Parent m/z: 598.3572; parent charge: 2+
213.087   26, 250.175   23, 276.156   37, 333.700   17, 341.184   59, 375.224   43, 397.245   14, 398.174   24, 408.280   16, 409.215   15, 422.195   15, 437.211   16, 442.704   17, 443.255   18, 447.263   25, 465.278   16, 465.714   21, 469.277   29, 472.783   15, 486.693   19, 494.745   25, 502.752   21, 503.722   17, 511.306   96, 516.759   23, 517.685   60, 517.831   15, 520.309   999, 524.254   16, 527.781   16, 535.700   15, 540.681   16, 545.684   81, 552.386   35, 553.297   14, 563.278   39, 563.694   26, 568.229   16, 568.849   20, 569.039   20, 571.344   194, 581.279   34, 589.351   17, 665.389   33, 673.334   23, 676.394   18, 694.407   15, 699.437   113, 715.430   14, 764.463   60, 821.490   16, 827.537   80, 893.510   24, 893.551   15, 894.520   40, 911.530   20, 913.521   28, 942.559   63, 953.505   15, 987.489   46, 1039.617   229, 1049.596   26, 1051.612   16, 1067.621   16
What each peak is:
276.156 → y2 +EK
375.224 → y3 +V
571.344 → y5 +PV
699.437 → y6 +K
827.537 → y7 +K
942.559 → y8 +D
1039.617 → y9 +P
520.309 → y9^2
821.490 → b8
1049.596 → b10 +VE
511.306 → y9-H2O^2
589.351 → precursor-H2O^2
213.087 → int PD
341.184 → int PDK
469.277 → int PDKK
Best candidate: GVPDKKPVVEK, probability 99%
Modified residues: none | Molecular formula: C54H94N14O16 | Theoretical neutral mass: 1194.6972 Da | Share of listed intensity explained: 64% | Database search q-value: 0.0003 | Precursor neutral mass: 1194.700 Da | Residues whose order the peaks leave open: G1-V2, P7-V8

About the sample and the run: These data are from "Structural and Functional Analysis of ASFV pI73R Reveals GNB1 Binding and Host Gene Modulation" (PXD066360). The sample under study is from Sus scrofa domesticus. The sample: strain: WSL (wild boar lung cell line); material: cells; genotype: overexpression of ASFV pI73R-GFP. The peptides result from digestion with trypsin. Instrument | timsTOF Pro.